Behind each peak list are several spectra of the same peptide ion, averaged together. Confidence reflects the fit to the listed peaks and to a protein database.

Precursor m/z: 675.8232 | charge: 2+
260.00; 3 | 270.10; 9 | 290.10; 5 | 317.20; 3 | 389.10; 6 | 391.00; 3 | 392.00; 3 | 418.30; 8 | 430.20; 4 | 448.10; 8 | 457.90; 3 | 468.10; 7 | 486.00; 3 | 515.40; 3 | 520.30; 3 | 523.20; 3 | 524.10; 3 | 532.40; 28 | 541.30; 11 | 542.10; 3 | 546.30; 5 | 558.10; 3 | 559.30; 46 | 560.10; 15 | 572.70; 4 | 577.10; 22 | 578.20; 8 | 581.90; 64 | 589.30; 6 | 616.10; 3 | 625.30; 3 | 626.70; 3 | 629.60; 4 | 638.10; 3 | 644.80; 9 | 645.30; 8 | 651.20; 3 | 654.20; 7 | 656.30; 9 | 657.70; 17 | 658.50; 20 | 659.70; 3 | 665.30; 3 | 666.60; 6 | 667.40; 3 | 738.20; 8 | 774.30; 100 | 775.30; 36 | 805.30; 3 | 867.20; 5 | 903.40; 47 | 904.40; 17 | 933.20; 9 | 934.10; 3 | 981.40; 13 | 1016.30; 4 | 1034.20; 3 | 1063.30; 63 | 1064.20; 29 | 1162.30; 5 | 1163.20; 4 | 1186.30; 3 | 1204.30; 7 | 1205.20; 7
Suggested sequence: TSVC(+57.02)EPMQTGLK - 0.99
Modifications: carbamidomethylation on C4
Calculated monoisotopic mass: 1349.6319 Da
Matched intensity: 64%
Bond coverage: 9 of 11
From protein: ATP synthase subunit alpha, mitochondrial (atp1, P24487)
Organism: Schizosaccharomyces pombe
Order taken from the database: P6-M7, G10-L11
Ion assignments:
270.10: b3-H2O
317.20: y3
418.30: y4
430.20: b4-H2O
448.10: b4
532.40: y9++
546.30: y5
577.10: b5
578.20: b5 13C
581.90: y10++
625.30: y11++
656.30: b6-H2O
774.30: y7
775.30: y7 13C
805.30: b7
903.40: y8
904.40: y8 13C
933.20: b8
934.10: b8 13C
1016.30: b9-H2O
1034.20: b9
1063.30: y9
1064.20: y9 13C
1204.30: b11

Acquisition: The sample originates from Schizosaccharomyces pombe. Fragmented by CID. Fragments were measured at unit resolution, so match them within 0.5 m/z.